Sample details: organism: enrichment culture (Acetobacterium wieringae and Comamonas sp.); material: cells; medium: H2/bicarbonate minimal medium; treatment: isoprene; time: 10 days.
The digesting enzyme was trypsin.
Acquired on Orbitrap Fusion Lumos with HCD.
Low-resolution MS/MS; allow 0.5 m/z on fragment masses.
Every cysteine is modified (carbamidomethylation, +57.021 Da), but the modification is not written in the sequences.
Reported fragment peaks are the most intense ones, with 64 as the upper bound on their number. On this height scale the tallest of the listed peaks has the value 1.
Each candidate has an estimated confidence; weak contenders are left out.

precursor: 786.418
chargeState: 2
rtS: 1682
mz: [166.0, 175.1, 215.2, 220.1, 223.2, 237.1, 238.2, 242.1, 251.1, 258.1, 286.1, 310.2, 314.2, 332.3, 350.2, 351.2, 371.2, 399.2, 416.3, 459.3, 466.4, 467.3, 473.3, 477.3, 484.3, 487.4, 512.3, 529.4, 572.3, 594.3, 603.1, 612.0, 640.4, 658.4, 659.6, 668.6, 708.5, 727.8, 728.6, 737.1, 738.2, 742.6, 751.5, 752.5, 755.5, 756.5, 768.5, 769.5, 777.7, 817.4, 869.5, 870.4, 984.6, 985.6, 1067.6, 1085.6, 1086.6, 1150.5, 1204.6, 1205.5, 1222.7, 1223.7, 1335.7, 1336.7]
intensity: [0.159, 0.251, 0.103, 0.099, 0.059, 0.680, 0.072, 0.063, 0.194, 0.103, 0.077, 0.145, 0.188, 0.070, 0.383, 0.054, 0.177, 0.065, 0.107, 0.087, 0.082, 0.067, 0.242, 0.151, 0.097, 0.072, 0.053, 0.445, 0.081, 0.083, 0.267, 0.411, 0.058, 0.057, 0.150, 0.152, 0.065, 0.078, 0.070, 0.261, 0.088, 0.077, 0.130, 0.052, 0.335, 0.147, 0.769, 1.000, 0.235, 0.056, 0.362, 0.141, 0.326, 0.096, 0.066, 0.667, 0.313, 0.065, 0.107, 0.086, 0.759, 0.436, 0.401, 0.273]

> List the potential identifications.
VHLHTDNPGLALER (near certain)

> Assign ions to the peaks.
- y11, 1222.7
- b2, 237.1
- y10, 1085.6
- y11 13C, 1223.7
- y11(2+), 612.0
- y12, 1335.7
- b3, 350.2
- y8, 869.5
- y7, 755.5
- y9, 984.6
- y10 13C, 1086.6
- y12 13C, 1336.7
- y13(2+), 737.1
- y1, 175.1
- p-18(2+), 777.7
- y12(2+), 668.6
- y12-18(2+), 659.6
- y7 13C, 756.5
- y8 13C, 870.4
- y11-18, 1204.6
- b2-17, 220.1
- y9 13C, 985.6
- a4, 459.3
- y11-18 13C, 1205.5
- y2-18, 286.1
- b4, 487.4
- b3-18, 332.3
- y3-18, 399.2
- y6-18, 640.4
- y6, 658.4
- b7, 817.4
- b3 13C, 351.2

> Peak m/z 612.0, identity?
m/z 612.0 is y11(2+): the last 11 residues (HTDNPGLALER), charge 2+.

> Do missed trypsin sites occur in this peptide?
None were missed.

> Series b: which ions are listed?
b2, b3, b4 and b7.

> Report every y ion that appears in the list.
y1, y6, y7, y8, y9, y10, y11, y12 and y13.